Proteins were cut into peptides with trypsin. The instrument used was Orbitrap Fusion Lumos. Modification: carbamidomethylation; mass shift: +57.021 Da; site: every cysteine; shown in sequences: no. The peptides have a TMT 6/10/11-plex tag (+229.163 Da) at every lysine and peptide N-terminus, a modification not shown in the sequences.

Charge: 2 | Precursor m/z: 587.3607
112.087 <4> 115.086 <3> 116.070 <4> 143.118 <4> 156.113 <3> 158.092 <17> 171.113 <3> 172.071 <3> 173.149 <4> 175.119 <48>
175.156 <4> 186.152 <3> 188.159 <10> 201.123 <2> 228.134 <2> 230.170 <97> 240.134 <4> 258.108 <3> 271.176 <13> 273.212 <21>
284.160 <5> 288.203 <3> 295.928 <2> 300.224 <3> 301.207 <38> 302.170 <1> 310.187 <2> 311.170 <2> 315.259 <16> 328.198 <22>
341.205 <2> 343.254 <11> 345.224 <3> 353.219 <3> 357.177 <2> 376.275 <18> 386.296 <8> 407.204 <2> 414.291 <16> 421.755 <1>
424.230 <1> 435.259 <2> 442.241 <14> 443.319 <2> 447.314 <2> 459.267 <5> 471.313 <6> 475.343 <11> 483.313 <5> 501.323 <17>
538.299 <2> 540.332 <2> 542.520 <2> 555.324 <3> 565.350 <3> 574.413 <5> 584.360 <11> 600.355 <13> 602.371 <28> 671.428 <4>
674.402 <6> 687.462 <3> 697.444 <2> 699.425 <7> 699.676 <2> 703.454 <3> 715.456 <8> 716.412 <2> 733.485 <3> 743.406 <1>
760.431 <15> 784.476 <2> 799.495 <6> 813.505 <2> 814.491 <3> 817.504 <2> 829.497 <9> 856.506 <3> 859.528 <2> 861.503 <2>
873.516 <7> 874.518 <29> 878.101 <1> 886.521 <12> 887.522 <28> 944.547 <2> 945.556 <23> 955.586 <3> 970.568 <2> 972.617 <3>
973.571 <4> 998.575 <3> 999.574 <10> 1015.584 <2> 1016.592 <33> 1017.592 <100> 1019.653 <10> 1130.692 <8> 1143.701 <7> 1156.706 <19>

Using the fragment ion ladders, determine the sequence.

The 2+ precursor at m/z 587.3607 corresponds to a neutral mass of 1172.707 Da.

Beginning at water plus a proton (19.018), read the y ions from the C-terminus:
y1 175.119: +156.101 = R
y2 288.203: +113.084 = L/I
y3 345.224: +57.021 = G
y4 459.267: +114.043 = N
y ion 760.431: +301.164 = an open gap
y ion 873.516: +113.085 = L/I
The last y ion falls 300.20 short of MH+, which corresponds to A with the terminal +229.16

b ladder as read from the N-terminus, with a proton (1.007) as the base:
b1 301.207: +300.200 = A with the terminal +229.16
b2 414.291: +113.084 = L/I
b3 501.323: +87.032 = S
b4 602.371: +101.048 = T
b5 715.456: +113.085 = L/I
b6 829.497: +114.041 = N
b7 886.521: +57.024 = G
From the final b ion to the full peptide (MH+, water subtracted): 269.18 = a gap that could be L/I + R

The match is AISTLNGLR (calculated mass 1172.708 Da). The mass differences alone cannot distinguish L from I.

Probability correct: 0.99
Fragment annotation: 112.09: immonium R-NH3, 158.09: y1-NH3+, 175.12: y1+, 230.17: tag ion, 271.18: y2-NH3+, 273.21: a1+, 284.16: internal-IST-H2O, 288.20: y2+, 301.21: b1+, 302.17: internal-IST, 328.20: y3-NH3+, 345.22: y3+, 386.30: a2+, 414.29: b2+, 442.24: y4-NH3+, 459.27: y4+, 483.31: b3-H2O+, 501.32: b3+, 555.32: y5-NH3+, 584.36: b4-H2O+, 602.37: b4+, 687.46: a5+, 697.44: b5-H2O+, 715.46: b5+, 743.41: y7-NH3+, 760.43: y7+, 829.50: b6+, 873.52: y8+, 886.52: b7+